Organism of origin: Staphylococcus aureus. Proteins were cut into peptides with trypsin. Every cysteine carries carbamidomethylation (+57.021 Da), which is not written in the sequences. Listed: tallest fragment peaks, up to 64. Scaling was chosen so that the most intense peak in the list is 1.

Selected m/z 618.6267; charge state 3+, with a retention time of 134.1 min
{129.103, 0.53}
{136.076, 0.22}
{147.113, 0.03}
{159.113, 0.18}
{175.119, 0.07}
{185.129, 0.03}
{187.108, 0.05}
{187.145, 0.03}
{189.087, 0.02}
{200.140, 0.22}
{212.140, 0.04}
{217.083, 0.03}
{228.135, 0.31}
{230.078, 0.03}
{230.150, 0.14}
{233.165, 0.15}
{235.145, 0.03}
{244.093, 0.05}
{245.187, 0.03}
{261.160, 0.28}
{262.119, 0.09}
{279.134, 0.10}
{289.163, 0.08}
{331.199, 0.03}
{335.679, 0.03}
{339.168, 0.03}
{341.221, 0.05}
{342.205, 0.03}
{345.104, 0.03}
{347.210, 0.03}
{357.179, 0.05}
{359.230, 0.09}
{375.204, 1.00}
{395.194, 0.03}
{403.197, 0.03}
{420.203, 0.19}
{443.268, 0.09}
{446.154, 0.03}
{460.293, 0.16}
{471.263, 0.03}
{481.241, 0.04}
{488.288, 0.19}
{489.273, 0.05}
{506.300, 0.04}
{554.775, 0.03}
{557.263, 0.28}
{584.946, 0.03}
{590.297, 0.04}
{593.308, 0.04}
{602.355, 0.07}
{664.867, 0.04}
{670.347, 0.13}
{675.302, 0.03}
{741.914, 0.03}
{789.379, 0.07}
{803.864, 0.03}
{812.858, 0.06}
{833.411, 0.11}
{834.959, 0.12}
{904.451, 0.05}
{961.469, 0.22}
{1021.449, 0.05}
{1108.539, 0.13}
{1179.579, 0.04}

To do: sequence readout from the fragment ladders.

Neutral mass 1852.858 Da (precursor m/z 618.6267, 3+).

For the y series, read from the C-terminus and start from water plus a proton (19.018):
y1 175.119: +156.101 = R
y? 289.163: +114.044 = possibly N, or G + G
y? 420.203: +131.040 = M
y? 557.263: +137.060 = H
y? 670.347: +113.084 = L/I
y? 833.411: +163.064 = Y
y? 904.451: +71.040 = A
y? 961.469: +57.018 = G
y? 1108.539: +147.070 = F
y? 1179.579: +71.040 = A
Delta (MH+ - last y): 674.29 = residues left unassigned

b ions read from the N-terminal end; the starting point is a proton (1.007):
b2 230.150: +229.143 = a gap (could be K + T, in either order)
b3 331.199: +101.049 = T
b? 675.302: +344.103 = residues left unassigned
b? 1021.449: +346.147 = residues left unassigned

Result: <229.143>T<344.103>AFGAYLHM<114.044>R, incomplete where a mass is shown. Each L may be isoleucine.

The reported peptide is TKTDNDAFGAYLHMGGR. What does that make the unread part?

Gap 229.143 -> TK (229.143)
Gap 344.103 -> DND (344.097)
Gap 114.044 -> GG (114.043)
Peptide mass: 1852.853 Da (calculated).

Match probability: 0.99
Labelled peaks: 175.119: y1, 289.163: y3, 420.203: y4, 557.263: y5, 279.134: y5^2, 670.347: y6, 335.679: y6^2, 833.411: y7, 904.451: y8, 961.469: y9, 481.241: y9^2, 1108.539: y10, 554.775: y10^2, 1179.579: y11, 590.297: y11^2, 812.858: y15^2, 584.946: y16^3, 230.150: b2, 331.199: b3, 675.302: b6, 1021.449: b10, 803.864: y15-H2O^2, 212.140: b2-H2O, 345.104: internal-DND, 446.154: internal-TDND, 136.076: immonium Y